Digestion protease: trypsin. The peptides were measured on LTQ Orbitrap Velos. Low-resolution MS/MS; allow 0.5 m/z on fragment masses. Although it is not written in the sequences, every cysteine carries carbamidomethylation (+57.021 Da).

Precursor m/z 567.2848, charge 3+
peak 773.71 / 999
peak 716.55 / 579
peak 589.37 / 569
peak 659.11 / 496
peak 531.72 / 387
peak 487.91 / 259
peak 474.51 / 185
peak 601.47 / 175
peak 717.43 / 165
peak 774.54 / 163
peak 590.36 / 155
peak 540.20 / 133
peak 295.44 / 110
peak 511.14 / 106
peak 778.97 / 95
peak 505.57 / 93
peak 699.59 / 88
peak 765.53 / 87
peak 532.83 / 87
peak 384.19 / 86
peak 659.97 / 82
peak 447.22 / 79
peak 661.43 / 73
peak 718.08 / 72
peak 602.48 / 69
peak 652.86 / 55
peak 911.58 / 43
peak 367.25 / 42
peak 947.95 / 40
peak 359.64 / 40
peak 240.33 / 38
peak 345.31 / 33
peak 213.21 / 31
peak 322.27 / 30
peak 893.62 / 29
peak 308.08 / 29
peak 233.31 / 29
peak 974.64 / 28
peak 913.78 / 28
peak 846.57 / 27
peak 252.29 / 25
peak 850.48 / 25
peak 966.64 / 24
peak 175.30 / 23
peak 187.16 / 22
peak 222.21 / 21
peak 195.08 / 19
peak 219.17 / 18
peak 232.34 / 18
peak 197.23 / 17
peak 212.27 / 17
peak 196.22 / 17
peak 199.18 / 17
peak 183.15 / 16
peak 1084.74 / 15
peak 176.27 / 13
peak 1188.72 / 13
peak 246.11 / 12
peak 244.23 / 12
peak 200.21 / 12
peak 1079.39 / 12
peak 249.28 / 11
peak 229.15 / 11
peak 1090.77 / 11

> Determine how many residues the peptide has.
The peptide has 16 residues.

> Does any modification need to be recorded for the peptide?
No reportable modification.

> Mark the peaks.
y1	175.30
y5++	295.44
y3	345.31
b4-NH3	367.25
b4	384.19
y9++	487.91
y5	589.37
y5 M+1	590.36
y11++	601.47
y12++	659.11
y6-H2O	699.59
y13++	716.55
y14++	773.71
y7	846.57
y9	974.64

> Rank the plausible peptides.
GPNDDNLGAEKPFLGR (almost certain, 99%)

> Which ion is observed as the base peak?
The m/z 773.71 peak is y14++, meaning the last 14 residues (NDDNLGAEKPFLGR), charge 2+.

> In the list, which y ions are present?
y1, y3, y5, y7, y9, y11, y12, y13 and y14.

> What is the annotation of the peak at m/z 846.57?
m/z 846.57 is assigned as y7, that is, the last 7 residues (EKPFLGR), charge 1+.

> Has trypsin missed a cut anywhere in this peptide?
It has none.